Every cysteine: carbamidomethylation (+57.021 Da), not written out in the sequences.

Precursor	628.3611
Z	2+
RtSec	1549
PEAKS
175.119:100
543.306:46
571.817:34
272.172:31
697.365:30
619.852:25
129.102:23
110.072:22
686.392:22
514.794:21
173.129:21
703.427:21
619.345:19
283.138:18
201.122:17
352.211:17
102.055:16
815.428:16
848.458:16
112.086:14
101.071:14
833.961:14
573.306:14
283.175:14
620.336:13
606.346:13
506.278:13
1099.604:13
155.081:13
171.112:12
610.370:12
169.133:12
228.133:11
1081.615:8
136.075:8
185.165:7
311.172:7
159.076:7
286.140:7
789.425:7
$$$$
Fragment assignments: [(102.055, "imm. E"), (112.086, "imm. R-NH3"), (155.081, "int. GP"), (159.076, "int. TG"), (171.112, "b2+"), (175.119, "y1+"), (228.133, "b3+"), (311.172, "int. GGPV"), (352.211, "y6++"), (506.278, "y9-NH3++"), (514.794, "y9++"), (543.306, "y10++"), (571.817, "y11++"), (573.306, "y5-NH3+"), (619.345, "precursor-H2O++"), (619.852, "precursor-NH3++"), (686.392, "y6-NH3+"), (703.427, "y6+"), (815.428, "y7-NH3+"), (1081.615, "b11+")]
Best hit: IGGPVEITTGRR [90%]
Cleavages seen: 5 of 11; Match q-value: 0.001; Residues whose order the peaks leave open: P4-E6, I7-R11

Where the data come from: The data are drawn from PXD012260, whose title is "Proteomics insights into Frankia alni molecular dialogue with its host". Source organism: Frankia alni ACN14a. Sample conditions: strain: ACN14a. Proteolytic enzyme: trypsin. The mass spectrometer used for acquisition was Q Exactive.